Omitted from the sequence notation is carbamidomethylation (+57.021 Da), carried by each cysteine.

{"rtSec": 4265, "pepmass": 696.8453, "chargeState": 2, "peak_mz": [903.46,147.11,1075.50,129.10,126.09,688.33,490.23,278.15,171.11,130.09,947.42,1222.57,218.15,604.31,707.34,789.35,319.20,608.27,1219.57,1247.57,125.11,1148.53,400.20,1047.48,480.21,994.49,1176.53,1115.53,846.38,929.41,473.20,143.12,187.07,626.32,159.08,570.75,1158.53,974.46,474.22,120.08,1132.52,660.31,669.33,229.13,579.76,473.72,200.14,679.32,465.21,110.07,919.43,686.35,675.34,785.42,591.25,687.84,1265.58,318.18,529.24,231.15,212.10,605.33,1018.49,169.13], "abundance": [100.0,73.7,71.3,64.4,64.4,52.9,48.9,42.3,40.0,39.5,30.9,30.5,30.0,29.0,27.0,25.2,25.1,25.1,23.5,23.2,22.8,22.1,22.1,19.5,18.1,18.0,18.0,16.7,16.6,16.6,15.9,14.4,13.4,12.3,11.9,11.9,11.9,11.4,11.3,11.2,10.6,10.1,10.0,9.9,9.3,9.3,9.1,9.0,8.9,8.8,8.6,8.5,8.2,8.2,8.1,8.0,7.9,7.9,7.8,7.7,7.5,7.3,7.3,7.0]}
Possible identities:
  (ac)-KFGDPVVQSDMK (90%)
Formula: C61H97N15O20S | Theoretical neutral mass: 1391.6755 Da | Bonds covered: 9 of 11
Interpreted peaks: imm F = 120.08; y1-H2O = 129.10; y1-NH3 = 130.09; a1 = 143.12; y1 = 147.11; b1 = 171.11; y2 = 278.15; b2 = 318.18; b4-NH3 = 473.20; y4 = 480.21; b4 = 490.23; y5-NH3 = 591.25; y5 = 608.27; b6-NH3 = 669.33; b6 = 686.35; precursor-H2O(2+) = 687.84; precursor-NH3(2+) = 688.33; y6 = 707.34; b7 = 785.42; y8 = 903.46; y9 = 1018.49; y10 = 1075.50; b10 = 1115.53; y11 = 1222.57

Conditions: The proteins had been digested by trypsin. Frag. method: HCD.